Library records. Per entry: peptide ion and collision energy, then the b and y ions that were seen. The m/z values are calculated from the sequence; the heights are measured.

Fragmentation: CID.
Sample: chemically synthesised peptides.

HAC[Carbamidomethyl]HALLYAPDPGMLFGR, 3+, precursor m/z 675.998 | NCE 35
{253.600, 1} b4++
{289.119, 4} b5++
{345.661, 11} b6++
{379.209, 2} y3
{389.207, 11} y7++
{402.203, 26} b7++
{483.734, 61} b8++
{492.293, 3} y4
{495.247, 56} y9++
{506.193, 2} b4
{519.253, 100} b9++
{530.766, 18} y10++
{567.779, 4} b10++
{577.230, 3} b5
{612.298, 4} y11++
{623.333, 2} y5
{625.293, 21} b11++
{690.314, 6} b6
{702.330, 1} b13++
{725.382, 1} y13++
{767.850, 2} b14++
{777.408, 32} y7
{803.398, 10} b7
{824.392, 3} b15++
{892.435, 4} y8
{897.926, 4} b16++
{966.461, 8} b8
{989.487, 84} y9
{1037.499, 27} b9
{1060.524, 10} y10
{1223.588, 6} y11
{1249.578, 2} b11
{1336.672, 1} y12

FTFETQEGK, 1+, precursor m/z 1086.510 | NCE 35
{333.177, 7} y3
{461.235, 35} y4
{525.234, 19} b4
{562.283, 100} y5
{626.282, 16} b5
{691.326, 33} y6
{754.341, 29} b6
{838.394, 78} y7
{883.383, 45} b7
{939.442, 14} y8
{940.405, 19} b8

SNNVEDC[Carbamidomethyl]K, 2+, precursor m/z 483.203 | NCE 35
{147.113, 2} y1
{202.082, 28} b2
{307.143, 43} y2
{316.125, 14} b3
{382.666, 8} y6++
{415.194, 44} b4
{422.170, 28} y3
{439.687, 7} y7++
{544.236, 9} b5
{551.213, 100} y4
{650.281, 33} y5
{659.263, 28} b6
{764.324, 55} y6
{819.294, 3} b7

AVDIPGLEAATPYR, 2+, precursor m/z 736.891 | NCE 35
{286.140, 17} b3
{399.224, 14} b4
{435.235, 20} y3
{496.277, 1} b5
{536.283, 22} y4
{537.783, 22} y10++
{594.325, 5} y11++
{607.320, 5} y5
{651.838, 2} y12++
{666.382, 6} b7
{678.357, 7} y6
{795.425, 4} b8
{807.400, 8} y7
{866.462, 4} b9
{937.499, 17} b10
{977.505, 4} y9
{1038.547, 15} b11
{1074.558, 100} y10
{1302.669, 3} y12

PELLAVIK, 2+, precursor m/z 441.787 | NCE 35
{147.113, 6} y1
{227.103, 37} b2
{260.197, 7} y2
{340.187, 15} b3
{359.265, 4} y3
{430.302, 12} y4
{453.271, 3} b4
{524.308, 6} b5
{543.386, 27} y5
{623.376, 18} b6
{656.471, 100} y6
{736.460, 6} b7
{785.513, 31} y7

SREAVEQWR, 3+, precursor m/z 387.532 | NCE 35
{175.119, 19} y1
{222.614, 5} b4++
{244.140, 3} b2
{245.132, 17} y3++
{272.148, 75} b5++
{309.653, 40} y4++
{336.669, 95} b6++
{359.188, 13} y5++
{361.198, 49} y2
{373.183, 6} b3
{400.698, 17} b7++
{444.220, 54} b4
{459.227, 2} y7++
{489.257, 100} y3
{493.738, 5} b8++
{543.289, 73} b5
{618.299, 76} y4
{672.331, 11} b6